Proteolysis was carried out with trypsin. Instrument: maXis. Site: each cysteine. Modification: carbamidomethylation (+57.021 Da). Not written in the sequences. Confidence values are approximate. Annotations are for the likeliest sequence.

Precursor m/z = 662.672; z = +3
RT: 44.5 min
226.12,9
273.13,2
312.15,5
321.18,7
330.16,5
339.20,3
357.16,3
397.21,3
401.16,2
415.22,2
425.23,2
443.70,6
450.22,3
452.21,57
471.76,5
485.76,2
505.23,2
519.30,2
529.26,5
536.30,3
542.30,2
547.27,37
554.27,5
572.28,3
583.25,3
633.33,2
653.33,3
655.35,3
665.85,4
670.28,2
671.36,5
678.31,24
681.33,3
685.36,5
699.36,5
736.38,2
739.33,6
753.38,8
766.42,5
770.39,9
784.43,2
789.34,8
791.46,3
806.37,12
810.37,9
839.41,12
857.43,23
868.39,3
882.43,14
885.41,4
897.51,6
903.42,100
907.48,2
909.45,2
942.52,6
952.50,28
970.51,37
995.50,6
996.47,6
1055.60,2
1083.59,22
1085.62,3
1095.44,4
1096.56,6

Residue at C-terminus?
Lysine (K).

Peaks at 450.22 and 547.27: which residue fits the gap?
For a gap of 97.05, the match is proline (P), with residue mass 97.05.

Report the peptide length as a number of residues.
17 residues.

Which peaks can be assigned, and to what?
321.18,y3 +SSK
450.22,y4 +E
547.27,y5 +P
678.31,y6 +M
806.37,y7 +Q
903.42,y8 +P
452.21,y8(2+)
536.30,b4
699.36,b5 +Y
770.39,b6 +A
857.43,b7 +S
970.51,b8 +L
485.76,b8(2+)
1083.59,b9 +L
542.30,b9(2+)
529.26,y5-H2O
789.34,y7-NH3
885.41,y8-H2O
443.70,y8-NH3(2+)
839.41,b7-H2O
952.50,b8-H2O
671.36,a5
942.52,a8
226.12,internal PQ
357.16,internal PQM
401.16,internal PESS
583.25,internal PQMPE
670.28,internal PQMPES

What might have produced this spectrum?
WVLHYASLLPQMPESSK, high

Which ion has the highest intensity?
The signal at m/z 903.42 corresponds to y8, namely the last 8 residues (PQMPESSK), charge 1+.

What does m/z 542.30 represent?
The ion b9(2+) accounts for m/z 542.30: the first 9 residues (WVLHYASLL), charge 2+.

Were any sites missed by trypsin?
Zero.